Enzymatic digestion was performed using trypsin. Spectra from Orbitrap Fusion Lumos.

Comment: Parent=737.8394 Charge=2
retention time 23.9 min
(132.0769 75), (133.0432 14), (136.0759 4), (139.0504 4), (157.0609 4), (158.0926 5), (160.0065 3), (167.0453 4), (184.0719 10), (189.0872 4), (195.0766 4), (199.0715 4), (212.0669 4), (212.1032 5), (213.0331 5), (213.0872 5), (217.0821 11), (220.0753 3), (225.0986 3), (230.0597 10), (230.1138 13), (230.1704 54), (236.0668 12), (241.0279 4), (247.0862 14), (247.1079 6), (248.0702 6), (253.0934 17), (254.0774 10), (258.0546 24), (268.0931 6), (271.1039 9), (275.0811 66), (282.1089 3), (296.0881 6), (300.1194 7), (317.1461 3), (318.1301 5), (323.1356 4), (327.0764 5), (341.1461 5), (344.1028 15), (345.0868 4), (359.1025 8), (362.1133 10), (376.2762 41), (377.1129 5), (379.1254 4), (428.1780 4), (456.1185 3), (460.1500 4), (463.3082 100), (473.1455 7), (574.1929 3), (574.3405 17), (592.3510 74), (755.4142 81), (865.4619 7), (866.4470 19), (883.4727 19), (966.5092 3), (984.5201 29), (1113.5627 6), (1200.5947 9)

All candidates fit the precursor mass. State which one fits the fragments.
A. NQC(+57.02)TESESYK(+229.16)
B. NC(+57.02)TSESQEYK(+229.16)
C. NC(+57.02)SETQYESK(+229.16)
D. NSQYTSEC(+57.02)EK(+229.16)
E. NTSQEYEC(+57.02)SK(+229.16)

NC(+57.02)SETQYESK(+229.16), labeled C.

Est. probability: 99%
Assigned peaks:
- immonium C(cam), 133.0432
- immonium Y, 136.0759
- internal SE-CO, 189.0872
- internal SE-H2O, 199.0715
- internal TQ-H2O, 212.1032
- internal SE, 217.0821
- internal C(+57.02)S-CO, 220.0753
- internal C(+57.02)S-H2O, 230.0597
- internal TQ, 230.1138
- tag ion, 230.1704
- a2, 247.0862
- internal C(+57.02)S, 248.0702
- b2-NH3, 258.0546
- b2, 275.0811
- internal SET-H2O, 300.1194
- internal SET, 318.1301
- b3-H2O, 344.1028
- b3-NH3, 345.0868
- internal C(+57.02)SE-H2O, 359.1025
- b3, 362.1133
- y1, 376.2762
- internal C(+57.02)SE, 377.1129
- y2, 463.3082
- b4-H2O, 473.1455
- b5-H2O, 574.1929
- y3-H2O, 574.3405
- y3, 592.3510
- y4, 755.4142
- y5-H2O, 865.4619
- y5-NH3, 866.4470
- y5, 883.4727
- y6-H2O, 966.5092
- y6, 984.5201
- y7, 1113.5627
- y8, 1200.5947